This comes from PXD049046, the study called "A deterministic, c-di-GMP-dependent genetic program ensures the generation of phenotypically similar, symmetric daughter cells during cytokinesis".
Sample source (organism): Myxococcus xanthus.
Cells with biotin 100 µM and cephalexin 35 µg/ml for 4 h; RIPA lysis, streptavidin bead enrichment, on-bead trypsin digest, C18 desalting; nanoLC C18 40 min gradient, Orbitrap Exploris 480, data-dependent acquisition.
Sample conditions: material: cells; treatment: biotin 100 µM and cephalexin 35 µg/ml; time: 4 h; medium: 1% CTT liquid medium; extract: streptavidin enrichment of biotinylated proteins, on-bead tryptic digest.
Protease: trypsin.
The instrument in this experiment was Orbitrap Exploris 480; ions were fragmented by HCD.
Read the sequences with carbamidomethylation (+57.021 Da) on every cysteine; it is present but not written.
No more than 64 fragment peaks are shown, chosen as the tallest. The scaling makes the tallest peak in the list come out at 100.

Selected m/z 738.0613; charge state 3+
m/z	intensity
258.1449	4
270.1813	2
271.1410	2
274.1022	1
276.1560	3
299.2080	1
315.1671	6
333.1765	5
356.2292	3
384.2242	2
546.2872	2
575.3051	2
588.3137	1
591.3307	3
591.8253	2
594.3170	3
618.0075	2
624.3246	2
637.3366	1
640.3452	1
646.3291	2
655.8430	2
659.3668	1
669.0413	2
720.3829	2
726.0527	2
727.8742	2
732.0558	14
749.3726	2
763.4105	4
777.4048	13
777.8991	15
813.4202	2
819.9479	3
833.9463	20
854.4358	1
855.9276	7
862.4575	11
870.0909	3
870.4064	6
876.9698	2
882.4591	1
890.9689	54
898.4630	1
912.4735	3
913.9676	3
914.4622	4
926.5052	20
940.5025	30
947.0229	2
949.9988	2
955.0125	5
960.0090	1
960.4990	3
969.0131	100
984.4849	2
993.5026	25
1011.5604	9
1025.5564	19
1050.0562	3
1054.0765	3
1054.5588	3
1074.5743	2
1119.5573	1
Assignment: ILSASRPGGARDEGSVLGGVGLGS
Chance of being right: 99%
Theoretical neutral mass: 2211.1608 Da; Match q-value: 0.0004; Species: Myxococcus xanthus; Observed mass: 2211.162 Da; Cleavage: one end was not made by the enzyme
Ions assigned:
258.1449	y3-H2O
270.1813	int. VLG
271.1410	int. GGVG
274.1022	int. EGS
276.1560	y3
315.1671	y4-H2O
333.1765	y4
546.2872	y7
655.8430	b13^2
659.3668	y8
727.8742	b15^2
732.0558	parent-H2O^3
777.4048	b16^2
833.9463	b17^2
862.4575	b18^2
882.4591	b19-NH3^2
890.9689	b19^2
914.4622	y20^2
940.5025	b20^2
960.0090	b21-H2O^2
960.4990	b21-NH3^2
969.0131	b21^2
993.5026	y22^2
1025.5564	b22^2